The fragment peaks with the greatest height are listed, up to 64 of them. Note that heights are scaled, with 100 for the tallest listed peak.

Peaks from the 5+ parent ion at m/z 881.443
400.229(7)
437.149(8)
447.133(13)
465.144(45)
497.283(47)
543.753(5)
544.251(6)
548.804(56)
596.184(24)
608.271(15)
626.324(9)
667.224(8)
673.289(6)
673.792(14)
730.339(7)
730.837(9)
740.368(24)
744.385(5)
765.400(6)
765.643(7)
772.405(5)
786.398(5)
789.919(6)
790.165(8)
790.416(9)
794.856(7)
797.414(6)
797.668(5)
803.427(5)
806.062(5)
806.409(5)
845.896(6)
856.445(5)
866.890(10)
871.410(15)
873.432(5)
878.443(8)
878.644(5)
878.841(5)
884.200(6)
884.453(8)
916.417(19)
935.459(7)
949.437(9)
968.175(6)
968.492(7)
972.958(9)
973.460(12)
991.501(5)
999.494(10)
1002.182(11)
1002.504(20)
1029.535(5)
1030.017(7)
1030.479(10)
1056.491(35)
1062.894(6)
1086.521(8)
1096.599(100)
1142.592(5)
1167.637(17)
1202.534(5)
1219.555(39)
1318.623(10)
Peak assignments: y4 at 400.229 | y5 at 497.283 | y6 at 626.324 | y7 at 740.368 | y8 at 871.410 | y10 at 1056.491 | y11 at 1219.555 | y12 at 1318.623 | b6 at 673.289 | b8 at 949.437 | b9++ at 543.753 | b10++ at 608.271 | b11++ at 673.792 | b12++ at 730.339 | b13++ at 794.856 | b15++ at 866.890 | b16++ at 916.417 | b17++ at 972.958 | b19++ at 1086.521 | b27+++ at 991.501 | y11-NH3 at 1202.534 | y16-H2O++ at 856.445 | b9++ 13C at 544.251 | b12++ 13C at 730.837 | b17++ 13C at 973.460
Rank 1: TREGNDLYHEMIESGVINLKDATSKVALVYGQMNEPPGAR (prob. 99%)
PTMs: none; Stretches of unproven order: T1-D6, L7-Y8, S14-G15, N18-L19, K20-A27, G31-Q32, P37-R40

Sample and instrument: The study's record names Homo sapiens and Mus musculus. The proteins underwent trypsin digestion. Instrument | Q Exactive.